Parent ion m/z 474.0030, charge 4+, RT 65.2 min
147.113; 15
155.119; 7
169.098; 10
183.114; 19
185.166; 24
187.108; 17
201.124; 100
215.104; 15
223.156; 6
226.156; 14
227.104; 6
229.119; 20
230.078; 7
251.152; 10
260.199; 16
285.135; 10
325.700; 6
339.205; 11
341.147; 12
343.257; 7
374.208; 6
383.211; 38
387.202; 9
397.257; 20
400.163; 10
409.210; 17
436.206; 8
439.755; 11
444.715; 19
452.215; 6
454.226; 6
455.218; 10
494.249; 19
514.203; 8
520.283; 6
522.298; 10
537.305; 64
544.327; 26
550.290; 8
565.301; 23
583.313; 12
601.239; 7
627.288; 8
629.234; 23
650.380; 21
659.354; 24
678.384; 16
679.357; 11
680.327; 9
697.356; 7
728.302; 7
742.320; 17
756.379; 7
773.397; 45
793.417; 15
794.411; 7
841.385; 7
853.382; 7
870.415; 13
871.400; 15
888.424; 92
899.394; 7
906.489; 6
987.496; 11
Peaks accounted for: 147.113 (y(1)) | 260.199 (y(2)) | 397.257 (y(3)) | 544.327 (y(4)) | 659.354 (y(5)) | 773.397 (y(6)) | 387.202 (y(6)++) | 888.424 (y(7)) | 444.715 (y(7)++) | 987.496 (y(8)) | 494.249 (y(8)++) | 229.119 (b(2)) | 583.313 (b(5)) | 680.327 (b(6)) | 793.417 (b(7)) | 906.489 (b(8)) | 870.415 (y(7)-H2O) | 871.400 (y(7)-NH3) | 436.206 (y(7)-NH3++) | 339.205 (b(3)-H2O) | 565.301 (b(5)-H2O) | 201.124 (a(2)) | 187.108 (int. VD-CO) | 215.104 (int. VD) | 223.156 (int. HI-CO) | 226.156 (int. KP) | 227.104 (int. PE) | 230.078 (int. DN) | 251.152 (int. HI) | 285.135 (int. FH) | 400.163 (int. DFH) | 452.215 (int. KPEN(-17.03)) | 514.203 (int. NDFH) | 550.290 (int. PEN(-17.03)IL)
Potential peptides:
- DLKPEN(-17.03)ILVDNDFHIK [moderate, 65%]
Observed mass: 1891.983 Da

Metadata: The sample derives from Homo sapiens. The study asks how tyrosine phosphorylation of RIPK1 regulates TNF-induced cell death and inflammation. For the proteomics part, Flag-tagged human RIPK1 was overexpressed in HEK293T cells and immunoprecipitated to identify associated proteins, including candidate kinases, by LC-MS/MS of excised gel bands. Sample details: strain: HEK293T; material: cells; genotype: overexpression of Flag-tagged human RIPK1; treatment: anti-Flag pull-down of Flag-RIPK1; extract: anti-Flag immunoprecipitate, in-gel tryptic digest. Protease: trypsin. The mass spectrometer used was Orbitrap Fusion, with HCD as the fragmentation method.